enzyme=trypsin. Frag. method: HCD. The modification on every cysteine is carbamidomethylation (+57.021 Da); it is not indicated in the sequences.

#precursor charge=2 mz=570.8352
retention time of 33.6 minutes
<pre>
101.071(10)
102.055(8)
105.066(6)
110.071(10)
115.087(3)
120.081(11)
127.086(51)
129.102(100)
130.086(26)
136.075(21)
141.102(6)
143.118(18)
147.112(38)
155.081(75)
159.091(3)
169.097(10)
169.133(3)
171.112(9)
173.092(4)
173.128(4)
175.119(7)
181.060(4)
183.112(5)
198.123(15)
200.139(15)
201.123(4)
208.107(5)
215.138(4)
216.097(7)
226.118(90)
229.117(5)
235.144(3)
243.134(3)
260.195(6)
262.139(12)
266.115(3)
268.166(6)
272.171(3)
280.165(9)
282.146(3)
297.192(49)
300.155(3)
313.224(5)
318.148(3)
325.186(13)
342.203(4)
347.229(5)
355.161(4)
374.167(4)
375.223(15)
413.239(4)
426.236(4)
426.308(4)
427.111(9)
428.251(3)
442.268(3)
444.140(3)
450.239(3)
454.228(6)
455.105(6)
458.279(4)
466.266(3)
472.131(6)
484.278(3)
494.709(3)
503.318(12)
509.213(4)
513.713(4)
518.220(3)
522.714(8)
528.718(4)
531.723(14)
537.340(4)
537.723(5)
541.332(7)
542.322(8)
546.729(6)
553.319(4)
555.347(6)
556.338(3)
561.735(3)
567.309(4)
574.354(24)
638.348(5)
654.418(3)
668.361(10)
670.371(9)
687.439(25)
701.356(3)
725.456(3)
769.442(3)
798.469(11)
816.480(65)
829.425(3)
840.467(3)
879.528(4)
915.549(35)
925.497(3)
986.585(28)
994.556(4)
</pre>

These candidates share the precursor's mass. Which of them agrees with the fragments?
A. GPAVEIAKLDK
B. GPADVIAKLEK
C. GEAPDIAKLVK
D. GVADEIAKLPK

A = GPAVEIAKLDK.

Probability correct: 99%
Ion assignments: 102.06 immonium E, 127.09 a2, 129.10 y1-H2O, 130.09 y1-NH3, 141.10 int(PA-CO), 143.12 int(AV-CO), 147.11 y1, 155.08 b2, 169.10 int(PA), 171.11 int(AV), 198.12 a3, 200.14 int(AK), 201.12 int(VE-CO), 208.11 b3-H2O, 215.14 int(EI-CO), 226.12 b3, 229.12 int(VE), 243.13 int(EI), 262.14 y2, 268.17 int(PAV), 282.15 int(AVE-H2O), 297.19 a4, 300.16 int(AVE), 313.22 int(IAK), 325.19 b4, 342.20 int(VEI), 375.22 y3, 413.24 int(AVEI), 426.24 a5, 426.31 int(IAKL), 428.25 int(AKLD), 442.27 int(EIAK), 454.23 b5, 458.28 y8++, 503.32 y4, 542.32 y10++, 556.34 y5-H2O, 567.31 b6, 574.35 y5, 638.35 b7, 687.44 y6, 798.47 y7-H2O, 816.48 y7, 879.53 b9, 915.55 y8, 986.59 y9, 994.56 b10